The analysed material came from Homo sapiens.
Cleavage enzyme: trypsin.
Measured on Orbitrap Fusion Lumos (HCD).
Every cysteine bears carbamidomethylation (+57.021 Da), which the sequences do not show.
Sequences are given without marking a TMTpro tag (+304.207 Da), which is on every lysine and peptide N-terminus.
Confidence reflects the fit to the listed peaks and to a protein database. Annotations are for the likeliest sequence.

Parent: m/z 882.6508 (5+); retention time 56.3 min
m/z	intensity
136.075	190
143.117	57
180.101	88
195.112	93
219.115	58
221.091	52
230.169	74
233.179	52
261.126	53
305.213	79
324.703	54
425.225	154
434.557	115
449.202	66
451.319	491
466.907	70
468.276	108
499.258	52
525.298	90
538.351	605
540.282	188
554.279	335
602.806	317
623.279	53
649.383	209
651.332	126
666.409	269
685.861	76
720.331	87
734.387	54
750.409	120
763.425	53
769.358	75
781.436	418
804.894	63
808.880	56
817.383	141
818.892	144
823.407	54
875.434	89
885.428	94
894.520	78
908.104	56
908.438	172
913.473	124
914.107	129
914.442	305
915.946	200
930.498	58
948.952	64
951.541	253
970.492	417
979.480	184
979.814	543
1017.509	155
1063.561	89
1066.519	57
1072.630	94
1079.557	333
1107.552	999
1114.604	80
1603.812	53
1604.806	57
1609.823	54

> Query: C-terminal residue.
It is lysine (K).

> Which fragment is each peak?
imm Y	136.075
int. PP	195.112
int. YG	221.091
int. LM[+15.9949]	261.126
tag ion	305.213
y3-H2O 2+	324.703
int. YGLD	449.202
y1	451.319
b1	468.276
b2	525.298
y2	538.351
b7 2+	554.279
b8 2+	602.806
y3-NH3	649.383
b9 2+	651.332
y3	666.409
b4	750.409
y4-H2O	763.425
y4	781.436
y5	894.520
b5	913.473
b23 3+	914.107
b23 3+ iso1	914.442
y6	951.541
b6	970.492
b25 3+	979.480
b25 3+ iso1	979.814
a7	1079.557
b7	1107.552
y7	1114.604

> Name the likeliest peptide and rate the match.
YGPQYGHPPPPPPPPEYGPHADSPVLM[+15.9949]VYGLDQSK, 98%

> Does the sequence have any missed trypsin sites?
No.

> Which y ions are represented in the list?
y1, y2, y3, y4, y5, y6 and y7.